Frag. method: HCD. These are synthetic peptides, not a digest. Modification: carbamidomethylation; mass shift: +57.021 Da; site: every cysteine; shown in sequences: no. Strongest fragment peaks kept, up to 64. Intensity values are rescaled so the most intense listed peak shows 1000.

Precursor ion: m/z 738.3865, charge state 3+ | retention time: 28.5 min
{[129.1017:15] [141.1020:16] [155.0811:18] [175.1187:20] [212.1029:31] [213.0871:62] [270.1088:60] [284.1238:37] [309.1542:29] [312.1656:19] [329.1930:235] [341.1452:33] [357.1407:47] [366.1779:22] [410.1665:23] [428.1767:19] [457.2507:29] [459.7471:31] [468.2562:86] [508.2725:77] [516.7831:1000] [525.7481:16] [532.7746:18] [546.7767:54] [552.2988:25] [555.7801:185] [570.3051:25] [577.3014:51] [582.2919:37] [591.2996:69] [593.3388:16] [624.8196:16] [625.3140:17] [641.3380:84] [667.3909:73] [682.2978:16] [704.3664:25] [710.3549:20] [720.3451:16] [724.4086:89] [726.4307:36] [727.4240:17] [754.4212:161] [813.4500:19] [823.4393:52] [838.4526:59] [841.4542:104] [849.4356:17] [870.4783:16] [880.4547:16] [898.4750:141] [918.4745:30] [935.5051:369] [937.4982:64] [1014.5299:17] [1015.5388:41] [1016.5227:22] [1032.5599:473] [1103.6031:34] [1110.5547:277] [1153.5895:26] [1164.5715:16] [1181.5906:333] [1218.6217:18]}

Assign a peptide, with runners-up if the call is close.
PARSGTALSGPDAPPNGPLQPGR (confident, 99%)

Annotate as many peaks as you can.
y1: 175.1187
y3: 329.1930
y4: 457.2507
y6: 667.3909
y7: 724.4086
y8: 838.4526
y9: 935.5051
y9 2+: 468.2562
y10: 1032.5599
y10 2+: 516.7831
y11: 1103.6031
y11 2+: 552.2988
y12: 1218.6217
b6: 570.3051
b7: 641.3380
b8: 754.4212
b9: 841.4542
b10: 898.4750
b12: 1110.5547
b12 2+: 555.7801
b13: 1181.5906
b13 2+: 591.2996
y3-NH3: 312.1656
y9-NH3: 918.4745
y9-NH3 2+: 459.7471
y10-NH3: 1015.5388
y10-NH3 2+: 508.2725
b9-H2O: 823.4393
b12-H2O 2+: 546.7767
b13-NH3: 1164.5715
b13-H2O 2+: 582.2919
a2: 141.1020
a8: 726.4307
a10: 870.4783
a13: 1153.5895
int. GP: 155.0811
int. PN: 212.1029
int. PD: 213.0871
int. GPD: 270.1088
int. PDA: 284.1238
int. PPN: 309.1542
int. GPDA: 341.1452
int. SGPD: 357.1407
int. PPNG: 366.1779

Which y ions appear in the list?
y1, y3, y4, y6, y7, y8, y9, y10, y11 and y12.